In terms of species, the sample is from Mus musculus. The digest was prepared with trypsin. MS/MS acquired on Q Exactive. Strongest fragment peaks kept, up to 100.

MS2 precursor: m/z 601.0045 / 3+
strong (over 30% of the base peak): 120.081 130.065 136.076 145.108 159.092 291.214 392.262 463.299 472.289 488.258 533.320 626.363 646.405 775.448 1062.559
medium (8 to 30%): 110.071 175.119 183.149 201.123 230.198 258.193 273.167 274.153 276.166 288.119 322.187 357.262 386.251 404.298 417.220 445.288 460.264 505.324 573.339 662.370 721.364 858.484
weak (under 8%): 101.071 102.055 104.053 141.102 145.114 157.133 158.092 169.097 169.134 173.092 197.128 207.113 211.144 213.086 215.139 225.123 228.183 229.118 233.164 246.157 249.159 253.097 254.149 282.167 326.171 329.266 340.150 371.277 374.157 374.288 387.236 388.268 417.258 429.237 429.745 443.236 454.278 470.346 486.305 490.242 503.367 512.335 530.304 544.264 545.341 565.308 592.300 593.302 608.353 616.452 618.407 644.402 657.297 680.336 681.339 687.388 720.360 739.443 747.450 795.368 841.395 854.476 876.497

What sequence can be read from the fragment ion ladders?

Charge 3+ and m/z 601.0045 put the neutral mass of the precursor at 1799.992 Da.

y ions, from the C-terminus, starting at water plus a proton (19.018):
y1 291.214: +272.196 = K(+144.10)
y2 392.262: +101.048 = T
y3 463.299: +71.037 = A
y4 626.363: +163.064 = Y
y5 739.443: +113.080 = L/I
y6 854.476: +115.033 = D
Taking the last y ion from MH+ leaves 946.52 = an unread stretch

From the N-terminus, the b series, with one proton (1.007) as its origin:
b1 273.167: +272.160 = Q with the terminal +144.10
b2 386.251: +113.084 = L/I
b3 533.320: +147.069 = F
b4 646.405: +113.085 = L/I
b5 775.448: +129.043 = E
b6 876.497: +101.049 = T
b ion 1062.559: +186.062 = maybe W, or A + D, or E + G; order not shown

Between the cleavages of b 876.497 and y 854.476, by the precursor mass: 71.03 = A

The peptide comes out as [iTRAQ4plex]-QLFLETADLYATK[iTRAQ4plex], calculated mass 1799.991 Da. Telling L from I takes more than these masses.

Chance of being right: 0.99
Matched peaks: imm. Q = 101.071; imm. E = 102.055; imm. F = 120.081; imm. Y = 136.076; tag ion = 145.108; int(TA) = 173.092; int(DL-CO) = 201.123; int(DL) = 229.118; b1 = 273.167; int(TAD) = 288.119; y1 = 291.214; b2 = 386.251; y2 = 392.262; y3-H2O = 445.288; y3 = 463.299; a3 = 505.324; b3 = 533.320; y4-H2O = 608.353; a4 = 618.407; y4 = 626.363; b4 = 646.405; y5 = 739.443; a5 = 747.450; b5 = 775.448; y6 = 854.476; b6-H2O = 858.484; b6 = 876.497; b8 = 1062.559